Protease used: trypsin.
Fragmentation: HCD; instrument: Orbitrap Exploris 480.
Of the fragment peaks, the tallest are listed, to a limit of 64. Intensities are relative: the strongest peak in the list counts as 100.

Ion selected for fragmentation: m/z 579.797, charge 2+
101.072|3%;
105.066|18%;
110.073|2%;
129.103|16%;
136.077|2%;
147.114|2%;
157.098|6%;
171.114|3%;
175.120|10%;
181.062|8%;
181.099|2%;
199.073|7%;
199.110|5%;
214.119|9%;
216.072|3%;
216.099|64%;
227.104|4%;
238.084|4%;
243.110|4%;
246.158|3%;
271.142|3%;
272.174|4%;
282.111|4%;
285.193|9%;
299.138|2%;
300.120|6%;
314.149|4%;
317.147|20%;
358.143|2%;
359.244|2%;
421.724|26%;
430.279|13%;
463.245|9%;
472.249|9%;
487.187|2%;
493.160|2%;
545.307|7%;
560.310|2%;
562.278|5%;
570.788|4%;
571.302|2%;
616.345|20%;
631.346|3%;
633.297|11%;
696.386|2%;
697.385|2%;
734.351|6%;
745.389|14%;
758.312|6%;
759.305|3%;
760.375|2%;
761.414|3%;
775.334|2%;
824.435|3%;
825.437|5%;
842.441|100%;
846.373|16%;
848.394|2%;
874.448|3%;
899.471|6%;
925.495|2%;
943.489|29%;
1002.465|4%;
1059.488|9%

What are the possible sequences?
SQTPEADALAR (secure, 99%)

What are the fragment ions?
Q immonium 101.072
int. TP-CO 171.114
y1 175.120
int. TP-H2O 181.099
b2-NH3 199.073
int. TP 199.110
b2 216.099
int. PE 227.104
y2 246.158
b3-H2O 299.138
b3-NH3 300.120
b3 317.147
y3 359.244
y8^2 421.724
y4 430.279
y9-H2O^2 463.245
y9^2 472.249
y5 545.307
precursor-H2O^2 570.788
y6 616.345
y7 745.389
y8-H2O 824.435
y8 842.441
y9 943.489

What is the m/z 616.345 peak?
You are looking at y6 at m/z 616.345, which corresponds to the last 6 residues (ADALAR), charge 1+.